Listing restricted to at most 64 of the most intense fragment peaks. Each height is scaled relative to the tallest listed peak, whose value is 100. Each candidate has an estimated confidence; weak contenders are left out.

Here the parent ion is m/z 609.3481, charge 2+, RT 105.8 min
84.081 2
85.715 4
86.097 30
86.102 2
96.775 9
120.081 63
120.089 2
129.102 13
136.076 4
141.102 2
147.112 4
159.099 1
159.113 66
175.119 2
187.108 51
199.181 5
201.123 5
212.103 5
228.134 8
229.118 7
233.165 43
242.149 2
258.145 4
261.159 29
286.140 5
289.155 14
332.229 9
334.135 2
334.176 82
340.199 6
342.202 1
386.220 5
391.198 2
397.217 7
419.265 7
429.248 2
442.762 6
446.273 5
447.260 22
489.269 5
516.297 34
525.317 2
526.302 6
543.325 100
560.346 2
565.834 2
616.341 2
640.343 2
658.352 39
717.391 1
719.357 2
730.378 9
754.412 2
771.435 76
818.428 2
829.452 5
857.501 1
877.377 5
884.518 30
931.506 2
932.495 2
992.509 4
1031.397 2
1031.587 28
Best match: SVFIIDPNK[+57.0215]K (probable)
Molecular formula: C56H92N14O16; Monoisotopic mass: 1216.6816 Da; Precursor mass error: +0.1 ppm; Intensity explained: 88%; Bond coverage: 9 of 9; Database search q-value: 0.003; Precursor neutral mass: 1216.682 Da; Residues whose order the peaks leave open: none
Fragment assignments: 147.112 = y1, 332.229 = y2, 446.273 = y3, 543.325 = y4, 658.352 = y5, 771.435 = y6, 386.220 = y6++, 884.518 = y7, 442.762 = y7++, 1031.587 = y8, 516.297 = y8++, 565.834 = y9++, 187.108 = b2, 334.176 = b3, 447.260 = b4, 560.346 = b5, 129.102 = y1-H2O, 525.317 = y4-H2O, 526.302 = y4-NH3, 640.343 = y5-H2O, 429.248 = b4-H2O, 754.412 = b7-H2O, 159.113 = a2, 419.265 = a4, 201.123 = internal ID-CO, 212.103 = internal PN, 229.118 = internal ID, 233.165 = internal FI-CO, 261.159 = internal FI, 342.202 = internal IID, 397.217 = internal PNK[+57.0215], 489.269 = internal FIID, 84.081 = immonium K-NH3, 86.097 = immonium L/I, 120.081 = immonium F

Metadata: Proteins were digested with trypsin. Precursors were fragmented using HCD; instrument: Q Exactive.